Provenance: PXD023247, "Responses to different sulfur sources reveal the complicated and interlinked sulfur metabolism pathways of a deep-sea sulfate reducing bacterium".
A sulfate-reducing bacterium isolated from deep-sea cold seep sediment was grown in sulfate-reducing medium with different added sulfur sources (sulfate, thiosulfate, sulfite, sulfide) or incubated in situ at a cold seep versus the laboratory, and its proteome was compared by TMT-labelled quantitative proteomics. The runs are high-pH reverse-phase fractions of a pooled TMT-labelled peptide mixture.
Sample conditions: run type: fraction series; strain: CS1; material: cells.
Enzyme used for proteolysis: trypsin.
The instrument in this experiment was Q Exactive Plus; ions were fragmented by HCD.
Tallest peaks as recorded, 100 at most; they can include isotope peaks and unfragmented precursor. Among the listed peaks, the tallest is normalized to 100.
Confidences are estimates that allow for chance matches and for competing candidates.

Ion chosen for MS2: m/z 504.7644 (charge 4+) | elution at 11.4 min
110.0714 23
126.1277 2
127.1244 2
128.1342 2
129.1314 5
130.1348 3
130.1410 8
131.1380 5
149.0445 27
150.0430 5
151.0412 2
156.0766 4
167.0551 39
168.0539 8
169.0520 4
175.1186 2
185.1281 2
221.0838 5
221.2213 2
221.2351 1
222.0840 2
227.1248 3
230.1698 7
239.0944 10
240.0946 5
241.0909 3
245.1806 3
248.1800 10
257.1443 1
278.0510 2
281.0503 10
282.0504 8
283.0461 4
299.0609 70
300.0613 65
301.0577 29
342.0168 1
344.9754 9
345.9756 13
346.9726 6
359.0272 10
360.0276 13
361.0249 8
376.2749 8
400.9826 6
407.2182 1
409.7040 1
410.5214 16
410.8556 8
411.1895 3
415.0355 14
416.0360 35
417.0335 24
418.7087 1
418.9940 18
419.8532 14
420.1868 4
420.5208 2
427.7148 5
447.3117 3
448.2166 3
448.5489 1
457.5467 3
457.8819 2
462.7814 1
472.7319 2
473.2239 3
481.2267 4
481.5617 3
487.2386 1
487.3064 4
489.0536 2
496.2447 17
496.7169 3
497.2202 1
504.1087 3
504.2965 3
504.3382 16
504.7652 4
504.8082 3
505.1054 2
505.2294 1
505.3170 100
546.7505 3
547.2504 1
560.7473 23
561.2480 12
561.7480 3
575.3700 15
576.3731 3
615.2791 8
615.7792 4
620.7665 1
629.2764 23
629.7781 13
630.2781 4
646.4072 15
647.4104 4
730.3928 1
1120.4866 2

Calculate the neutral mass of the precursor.
Take the m/z, subtract 1.00728, multiply what remains by 4, and you get 2015.028 Da.

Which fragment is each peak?
y_1 +K(+229.16) at 376.2749 | y_2 +A at 447.3117 | y_4 +AG at 575.3700 | y_5 +A at 646.4072 | b_6 2+ at 496.7169 | b_7 +Q at 1120.4866 | b_7 2+ at 560.7473 | b_8 2+ +H at 629.2764 | b_8 3+ at 419.8532 | b_9 3+ +L at 457.5467 | b_10 3+ +A at 481.2267 | y_3-NH3 at 487.3064 | b_8-NH3 2+ at 620.7665 | precursor 4+ at 504.7652 | imm(H) at 110.0714 | intact tag at 230.1698 | reporter ion at 126.1277 | reporter ion at 127.1244 | reporter ion at 128.1342 | reporter ion at 129.1314 | reporter ion at 130.1348 | reporter ion at 130.1410 | reporter ion at 131.1380 | b_8 3+ iso1 at 420.1868 | b_8 3+ iso2 at 420.5208 | b_9 3+ iso1 at 457.8819 | b_10 3+ iso1 at 481.5617 | b_6 2+ iso1 at 497.2202 | b_7 2+ iso1 at 561.2480 | b_7 2+ iso2 at 561.7480 | y_4 iso1 at 576.3731 | b_8 2+ iso1 at 629.7781 | b_8 2+ iso2 at 630.2781 | y_5 iso1 at 647.4104

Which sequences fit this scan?
- (+229.16)-DRDSC(+57.02)EQHLAAGAK(+229.16) (prob. 99%)